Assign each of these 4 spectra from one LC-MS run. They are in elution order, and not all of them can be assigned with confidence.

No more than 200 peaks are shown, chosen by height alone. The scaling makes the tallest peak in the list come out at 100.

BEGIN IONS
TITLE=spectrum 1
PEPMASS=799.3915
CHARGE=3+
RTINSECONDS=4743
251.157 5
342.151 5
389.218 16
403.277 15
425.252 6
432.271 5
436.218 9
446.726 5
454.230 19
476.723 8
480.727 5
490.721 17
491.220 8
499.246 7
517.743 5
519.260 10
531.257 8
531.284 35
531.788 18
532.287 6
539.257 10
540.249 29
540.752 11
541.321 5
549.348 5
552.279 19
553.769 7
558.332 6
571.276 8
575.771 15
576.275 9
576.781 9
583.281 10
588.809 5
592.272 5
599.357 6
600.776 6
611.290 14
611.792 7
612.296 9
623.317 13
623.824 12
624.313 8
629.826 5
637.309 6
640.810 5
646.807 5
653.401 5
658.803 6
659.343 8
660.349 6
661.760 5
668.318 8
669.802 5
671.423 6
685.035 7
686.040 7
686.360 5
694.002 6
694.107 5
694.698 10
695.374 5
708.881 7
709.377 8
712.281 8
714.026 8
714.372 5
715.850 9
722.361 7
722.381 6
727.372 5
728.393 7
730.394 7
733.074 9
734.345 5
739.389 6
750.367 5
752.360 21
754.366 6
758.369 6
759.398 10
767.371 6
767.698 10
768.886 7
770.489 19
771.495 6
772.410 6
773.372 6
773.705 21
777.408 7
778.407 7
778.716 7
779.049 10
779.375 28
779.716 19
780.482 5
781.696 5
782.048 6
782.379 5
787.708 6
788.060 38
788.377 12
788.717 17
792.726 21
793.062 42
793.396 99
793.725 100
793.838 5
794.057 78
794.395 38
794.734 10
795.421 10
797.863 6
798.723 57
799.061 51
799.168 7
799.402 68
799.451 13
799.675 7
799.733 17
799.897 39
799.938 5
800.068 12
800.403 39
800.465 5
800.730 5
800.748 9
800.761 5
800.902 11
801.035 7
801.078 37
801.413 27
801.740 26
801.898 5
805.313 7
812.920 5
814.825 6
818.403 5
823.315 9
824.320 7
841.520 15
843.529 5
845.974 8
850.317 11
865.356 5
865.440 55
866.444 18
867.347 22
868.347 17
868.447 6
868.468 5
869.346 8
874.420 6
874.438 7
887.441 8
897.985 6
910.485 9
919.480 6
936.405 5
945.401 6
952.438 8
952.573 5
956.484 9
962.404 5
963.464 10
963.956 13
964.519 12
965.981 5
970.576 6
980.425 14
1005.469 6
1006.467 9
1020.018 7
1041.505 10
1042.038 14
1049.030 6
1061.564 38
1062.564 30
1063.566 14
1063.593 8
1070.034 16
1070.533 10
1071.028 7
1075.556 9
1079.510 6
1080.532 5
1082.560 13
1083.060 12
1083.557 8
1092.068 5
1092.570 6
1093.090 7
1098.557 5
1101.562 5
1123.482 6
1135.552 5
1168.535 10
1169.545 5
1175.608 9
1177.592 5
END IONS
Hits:
  QQTLEDQIVAANPVLEAYGNAK + an aluminium ion in place of three protons (+23.958 Da) (site open) (0.90)
Ion assignments:
m/z 389.218: y4
m/z 454.230: b4-NH3
m/z 531.284: y10(2+)
m/z 531.788: y10(2+) iso1
m/z 532.287: y10(2+) iso2
m/z 552.279: y5
m/z 623.317: y6
m/z 659.343: y13(2+)
m/z 708.881: y14(2+)
m/z 709.377: y14(2+) iso1
m/z 714.026: y20(3+)
m/z 734.345: y7-H2O
m/z 752.360: y7
m/z 793.396: precursor-H2O(3+)
m/z 793.725: precursor-H2O(3+) iso1
m/z 794.057: precursor-H2O(3+) iso2
m/z 794.395: precursor-H2O(3+) iso3
m/z 850.317: b7-NH3
m/z 865.440: y8
m/z 866.444: y8 iso1
m/z 867.347: b7
m/z 868.347: b7 iso1
m/z 869.346: b7 iso2
m/z 952.438: a8
m/z 962.404: b8-H2O
m/z 963.464: y18(2+)
m/z 964.519: y9
m/z 980.425: b8
m/z 1020.018: y19(2+)
m/z 1061.564: y10
m/z 1062.564: y10 iso1
m/z 1063.566: y10 iso2
m/z 1079.510: b9
m/z 1175.608: y11

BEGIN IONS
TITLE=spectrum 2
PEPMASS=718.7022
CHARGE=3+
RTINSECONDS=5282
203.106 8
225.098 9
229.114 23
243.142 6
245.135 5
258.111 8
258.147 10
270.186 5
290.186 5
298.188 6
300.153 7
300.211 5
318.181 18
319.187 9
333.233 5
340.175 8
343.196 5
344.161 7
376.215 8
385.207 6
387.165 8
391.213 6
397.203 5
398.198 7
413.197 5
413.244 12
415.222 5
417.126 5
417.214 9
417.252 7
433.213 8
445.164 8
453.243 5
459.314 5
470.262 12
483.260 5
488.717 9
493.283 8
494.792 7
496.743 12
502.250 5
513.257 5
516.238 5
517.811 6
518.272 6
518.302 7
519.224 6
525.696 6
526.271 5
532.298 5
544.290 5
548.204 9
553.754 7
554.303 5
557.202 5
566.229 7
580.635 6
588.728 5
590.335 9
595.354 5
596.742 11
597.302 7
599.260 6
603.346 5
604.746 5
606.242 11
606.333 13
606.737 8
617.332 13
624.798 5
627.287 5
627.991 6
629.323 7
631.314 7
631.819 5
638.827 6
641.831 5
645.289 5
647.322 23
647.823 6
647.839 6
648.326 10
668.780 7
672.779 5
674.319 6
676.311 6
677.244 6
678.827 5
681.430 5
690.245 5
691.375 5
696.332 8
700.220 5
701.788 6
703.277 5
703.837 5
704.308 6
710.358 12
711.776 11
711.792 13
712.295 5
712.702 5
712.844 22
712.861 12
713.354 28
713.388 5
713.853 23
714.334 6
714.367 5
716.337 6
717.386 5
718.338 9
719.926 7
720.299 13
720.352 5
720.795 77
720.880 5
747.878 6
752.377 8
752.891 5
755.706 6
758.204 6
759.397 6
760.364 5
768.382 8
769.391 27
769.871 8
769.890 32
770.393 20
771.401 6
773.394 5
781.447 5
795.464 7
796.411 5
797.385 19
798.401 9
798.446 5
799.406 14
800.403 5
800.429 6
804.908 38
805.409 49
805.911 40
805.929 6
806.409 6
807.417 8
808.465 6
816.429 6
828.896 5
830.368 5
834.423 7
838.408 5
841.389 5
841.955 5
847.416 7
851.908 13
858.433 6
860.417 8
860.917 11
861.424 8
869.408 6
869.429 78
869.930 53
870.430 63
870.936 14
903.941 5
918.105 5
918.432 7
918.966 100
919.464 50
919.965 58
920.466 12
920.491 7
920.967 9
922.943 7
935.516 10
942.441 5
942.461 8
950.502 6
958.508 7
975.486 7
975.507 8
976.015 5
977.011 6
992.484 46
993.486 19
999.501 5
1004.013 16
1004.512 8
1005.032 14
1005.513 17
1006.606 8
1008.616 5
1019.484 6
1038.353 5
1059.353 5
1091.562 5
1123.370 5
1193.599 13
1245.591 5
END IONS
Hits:
  FGIVEALMTTVH[+57.0215]SYTATQK (0.75)
Ion assignments:
m/z 258.147: y2-NH3
m/z 290.186: a3
m/z 300.153: internal-VEA
m/z 318.181: b3
m/z 376.215: y3
m/z 417.252: b4
m/z 433.213: internal-MTTV
m/z 496.743: y8(2+)
m/z 617.332: b6
m/z 647.322: y11(2+)
m/z 647.823: y11(2+) iso1
m/z 703.837: y12-H2O(2+)
m/z 712.702: precursor-H2O(3+)
m/z 712.844: y12(2+)
m/z 713.354: b13-H2O(2+)
m/z 713.853: b13-H2O(2+) iso1
m/z 769.391: y13(2+)
m/z 769.890: y13(2+) iso1
m/z 770.393: y13(2+) iso2
m/z 798.401: y7
m/z 804.908: y14(2+)
m/z 805.409: y14(2+) iso1
m/z 805.911: y14(2+) iso2
m/z 806.409: y14(2+) iso3
m/z 860.417: y15-H2O(2+)
m/z 860.917: y15-NH3(2+)
m/z 861.424: y15-NH3(2+) iso1
m/z 869.429: y15(2+)
m/z 869.930: y15(2+) iso1
m/z 870.430: y15(2+) iso2
m/z 870.936: y15(2+) iso3
m/z 918.966: y16(2+)
m/z 919.464: y16(2+) iso1
m/z 919.965: y16(2+) iso2
m/z 920.466: y16(2+) iso3
m/z 975.507: y17(2+)
m/z 976.015: y17(2+) iso1
m/z 992.484: y8
m/z 993.486: y8 iso1
m/z 1004.013: y18(2+)
m/z 1004.512: y18(2+) iso1
m/z 1091.562: y9

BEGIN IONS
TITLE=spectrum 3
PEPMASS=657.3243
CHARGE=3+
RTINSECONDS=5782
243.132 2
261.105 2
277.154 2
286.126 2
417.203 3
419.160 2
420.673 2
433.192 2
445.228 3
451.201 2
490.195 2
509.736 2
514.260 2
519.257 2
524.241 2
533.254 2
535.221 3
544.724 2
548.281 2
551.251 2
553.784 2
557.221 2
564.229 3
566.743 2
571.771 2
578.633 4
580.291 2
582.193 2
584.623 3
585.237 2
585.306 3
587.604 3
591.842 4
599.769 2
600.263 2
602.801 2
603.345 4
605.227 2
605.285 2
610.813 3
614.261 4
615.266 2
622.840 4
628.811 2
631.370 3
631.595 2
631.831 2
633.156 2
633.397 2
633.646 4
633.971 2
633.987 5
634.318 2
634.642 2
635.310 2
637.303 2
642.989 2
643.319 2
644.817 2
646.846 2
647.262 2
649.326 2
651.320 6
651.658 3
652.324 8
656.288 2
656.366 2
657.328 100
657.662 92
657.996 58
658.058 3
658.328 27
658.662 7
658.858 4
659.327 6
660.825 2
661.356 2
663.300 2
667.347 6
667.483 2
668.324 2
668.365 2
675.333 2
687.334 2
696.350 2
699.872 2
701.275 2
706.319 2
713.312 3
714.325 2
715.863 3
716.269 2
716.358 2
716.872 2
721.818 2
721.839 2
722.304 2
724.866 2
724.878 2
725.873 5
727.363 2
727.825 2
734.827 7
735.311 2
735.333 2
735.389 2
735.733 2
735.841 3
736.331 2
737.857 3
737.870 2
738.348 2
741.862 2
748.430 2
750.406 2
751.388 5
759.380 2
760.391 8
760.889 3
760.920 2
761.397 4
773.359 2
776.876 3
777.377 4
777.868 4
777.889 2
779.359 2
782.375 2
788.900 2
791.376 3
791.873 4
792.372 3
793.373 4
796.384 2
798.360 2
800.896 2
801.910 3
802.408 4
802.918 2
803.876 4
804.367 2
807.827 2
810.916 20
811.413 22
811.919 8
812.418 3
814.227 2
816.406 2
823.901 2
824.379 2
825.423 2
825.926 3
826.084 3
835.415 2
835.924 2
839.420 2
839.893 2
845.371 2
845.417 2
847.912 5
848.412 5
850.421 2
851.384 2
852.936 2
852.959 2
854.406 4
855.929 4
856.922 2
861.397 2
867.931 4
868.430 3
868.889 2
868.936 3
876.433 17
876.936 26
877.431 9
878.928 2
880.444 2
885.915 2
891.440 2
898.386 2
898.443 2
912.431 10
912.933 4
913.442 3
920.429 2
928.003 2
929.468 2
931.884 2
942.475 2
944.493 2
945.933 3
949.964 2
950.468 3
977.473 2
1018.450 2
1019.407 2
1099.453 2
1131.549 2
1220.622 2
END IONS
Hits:
  AFMTADLPNNLIELLEK + a calcium ion in place of two protons (+37.947 Da) (site open) (0.35)
Ion assignments:
m/z 419.160: internal-MTAD
m/z 433.192: b4-H2O
m/z 451.201: b4
m/z 553.784: y9-NH3(2+)
m/z 584.623: y15(3+)
m/z 610.813: y10(2+)
m/z 633.646: y16(3+)
m/z 633.987: y16(3+) iso1
m/z 634.318: y16(3+) iso2
m/z 651.320: precursor-H2O(3+)
m/z 651.658: precursor-H2O(3+) iso1
m/z 657.328: precursor(3+)
m/z 657.662: precursor(3+) iso1
m/z 657.996: precursor(3+) iso2
m/z 658.328: precursor(3+) iso3
m/z 667.347: y11(2+)
m/z 715.863: y12-H2O(2+)
m/z 716.358: y12-H2O(2+) iso1
m/z 724.866: y12(2+)
m/z 751.388: y13-H2O(2+)
m/z 760.391: y13(2+)
m/z 760.889: y13(2+) iso1
m/z 761.397: y13(2+) iso2
m/z 801.910: y14-H2O(2+)
m/z 802.408: y14-NH3(2+)
m/z 810.916: y14(2+)
m/z 811.413: y14(2+) iso1
m/z 811.919: y14(2+) iso2
m/z 812.418: y14(2+) iso3
m/z 867.931: y15-NH3(2+)
m/z 868.430: y15-NH3(2+) iso1
m/z 868.936: y15-NH3(2+) iso2
m/z 876.433: y15(2+)
m/z 876.936: y15(2+) iso1
m/z 877.431: y15(2+) iso2
m/z 949.964: y16(2+)
m/z 950.468: y16(2+) iso1
m/z 1220.622: y10

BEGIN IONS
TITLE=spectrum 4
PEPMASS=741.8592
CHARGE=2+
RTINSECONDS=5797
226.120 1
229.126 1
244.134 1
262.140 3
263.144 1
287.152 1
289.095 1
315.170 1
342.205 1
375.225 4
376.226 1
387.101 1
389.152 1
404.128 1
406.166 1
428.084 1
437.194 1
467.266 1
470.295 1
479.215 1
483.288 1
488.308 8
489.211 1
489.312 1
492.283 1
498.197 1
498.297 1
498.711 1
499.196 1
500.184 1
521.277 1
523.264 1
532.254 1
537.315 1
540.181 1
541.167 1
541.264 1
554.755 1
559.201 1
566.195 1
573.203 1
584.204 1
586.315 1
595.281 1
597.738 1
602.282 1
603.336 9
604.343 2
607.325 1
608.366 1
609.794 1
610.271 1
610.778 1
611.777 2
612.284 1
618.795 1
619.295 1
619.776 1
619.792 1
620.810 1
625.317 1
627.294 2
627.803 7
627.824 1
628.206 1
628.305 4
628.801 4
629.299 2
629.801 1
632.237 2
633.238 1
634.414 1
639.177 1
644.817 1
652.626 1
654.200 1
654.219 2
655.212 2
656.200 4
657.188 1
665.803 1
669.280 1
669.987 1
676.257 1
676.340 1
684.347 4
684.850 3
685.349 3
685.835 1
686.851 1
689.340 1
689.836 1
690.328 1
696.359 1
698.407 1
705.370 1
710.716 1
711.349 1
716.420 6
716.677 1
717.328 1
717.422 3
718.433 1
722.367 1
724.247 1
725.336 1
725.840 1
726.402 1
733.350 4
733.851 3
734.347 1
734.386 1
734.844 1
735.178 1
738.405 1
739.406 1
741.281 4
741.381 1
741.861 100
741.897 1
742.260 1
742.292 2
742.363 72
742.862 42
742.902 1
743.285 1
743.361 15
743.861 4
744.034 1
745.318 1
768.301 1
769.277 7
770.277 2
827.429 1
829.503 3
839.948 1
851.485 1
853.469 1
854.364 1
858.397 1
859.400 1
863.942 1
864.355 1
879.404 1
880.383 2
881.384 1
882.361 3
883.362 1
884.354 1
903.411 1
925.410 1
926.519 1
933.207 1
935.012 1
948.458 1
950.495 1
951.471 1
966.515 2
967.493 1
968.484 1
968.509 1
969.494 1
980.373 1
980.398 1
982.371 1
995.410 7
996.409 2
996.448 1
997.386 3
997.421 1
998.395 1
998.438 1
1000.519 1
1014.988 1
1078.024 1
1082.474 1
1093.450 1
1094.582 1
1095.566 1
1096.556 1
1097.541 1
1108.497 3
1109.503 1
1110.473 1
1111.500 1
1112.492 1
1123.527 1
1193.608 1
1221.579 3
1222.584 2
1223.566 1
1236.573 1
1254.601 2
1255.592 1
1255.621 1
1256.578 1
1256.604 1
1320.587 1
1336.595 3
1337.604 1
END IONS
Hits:
  DIC[+57.0215]QDILDLLDK, carrying a sodium ion in place of a proton (+21.982 Da) at an undetermined site (0.90)
Ion assignments:
m/z 244.134: y2-H2O
m/z 262.140: y2
m/z 263.144: y2 iso1
m/z 289.095: internal-C[+57.0215]Q
m/z 342.205: internal-DIL
m/z 375.225: y3
m/z 376.226: y3 iso1
m/z 389.152: b3
m/z 470.295: y4-H2O
m/z 488.308: y4
m/z 489.312: y4 iso1
m/z 500.184: b4-NH3
m/z 618.795: y10-H2O(2+)
m/z 619.295: y10-NH3(2+)
m/z 619.792: y10-NH3(2+) iso1
m/z 625.317: y5
m/z 627.803: y10(2+)
m/z 628.305: y10(2+) iso1
m/z 628.801: y10(2+) iso2
m/z 629.299: y10(2+) iso3
m/z 632.237: b5
m/z 633.238: b5 iso1
m/z 684.347: y11(2+)
m/z 684.850: y11(2+) iso1
m/z 685.349: y11(2+) iso2
m/z 717.328: a6
m/z 733.350: precursor-NH3(2+)
m/z 733.851: precursor-NH3(2+) iso1
m/z 734.347: precursor-NH3(2+) iso2
m/z 734.844: precursor-NH3(2+) iso3
m/z 738.405: y6
m/z 739.406: y6 iso1
m/z 741.861: precursor(2+)
m/z 745.318: b6
m/z 851.485: y7
m/z 858.397: b7
m/z 859.400: b7 iso1
m/z 966.515: y8
m/z 995.410: b8
m/z 996.409: b8 iso1
m/z 997.421: b8 iso2
m/z 1094.582: y9
m/z 1108.497: b9
m/z 1109.503: b9 iso1
m/z 1221.579: b10
m/z 1222.584: b10 iso1
m/z 1236.573: y10-H2O
m/z 1254.601: y10
m/z 1336.595: b11
m/z 1337.604: b11 iso1

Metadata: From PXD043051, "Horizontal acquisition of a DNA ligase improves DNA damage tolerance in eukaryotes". Sample organism: Adineta vaga. Sample conditions: material: whole animal soluble protein extract. The digest was prepared with trypsin. These spectra were measured on timsTOF Pro.